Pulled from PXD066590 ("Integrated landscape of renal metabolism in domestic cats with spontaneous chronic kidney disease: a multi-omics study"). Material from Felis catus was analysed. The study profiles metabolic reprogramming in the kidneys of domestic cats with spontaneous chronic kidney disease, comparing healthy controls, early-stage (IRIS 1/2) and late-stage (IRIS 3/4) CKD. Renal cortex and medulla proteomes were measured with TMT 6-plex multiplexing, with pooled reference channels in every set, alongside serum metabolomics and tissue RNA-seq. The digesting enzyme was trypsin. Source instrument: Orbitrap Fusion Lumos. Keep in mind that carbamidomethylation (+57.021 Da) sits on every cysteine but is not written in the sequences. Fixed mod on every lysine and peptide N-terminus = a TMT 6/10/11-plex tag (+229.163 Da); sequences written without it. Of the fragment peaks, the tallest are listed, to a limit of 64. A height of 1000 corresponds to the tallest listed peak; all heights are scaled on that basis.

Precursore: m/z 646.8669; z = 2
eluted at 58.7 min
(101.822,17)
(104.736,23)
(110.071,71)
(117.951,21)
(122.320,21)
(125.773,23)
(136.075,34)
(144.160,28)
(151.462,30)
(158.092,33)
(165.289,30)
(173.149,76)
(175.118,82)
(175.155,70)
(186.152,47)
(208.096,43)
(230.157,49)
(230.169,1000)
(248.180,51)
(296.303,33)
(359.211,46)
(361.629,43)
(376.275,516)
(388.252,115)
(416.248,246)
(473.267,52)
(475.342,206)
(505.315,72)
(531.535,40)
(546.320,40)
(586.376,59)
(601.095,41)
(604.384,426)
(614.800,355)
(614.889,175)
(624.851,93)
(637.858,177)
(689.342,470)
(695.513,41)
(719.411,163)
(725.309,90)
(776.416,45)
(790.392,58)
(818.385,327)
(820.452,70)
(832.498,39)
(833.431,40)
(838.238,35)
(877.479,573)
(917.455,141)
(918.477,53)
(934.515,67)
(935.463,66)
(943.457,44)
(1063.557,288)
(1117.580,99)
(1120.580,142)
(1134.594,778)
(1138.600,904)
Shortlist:
1. WGTDEVK	0.99
Share of listed intensity explained: 51% | Protein's organism: Felis catus | Order taken from the database: none
Fragment matches: 230.17 cleaved tag, 877.48 y6, 376.28 y1, 689.34 b4, 604.38 y3, 818.39 b5, 416.25 b1, 475.34 y2, 637.86 p-H2O++, 719.41 y4, 917.46 b6, 388.25 a1, 820.45 y5, 586.38 y3-H2O, 790.39 a5, 473.27 b2, 546.32 a3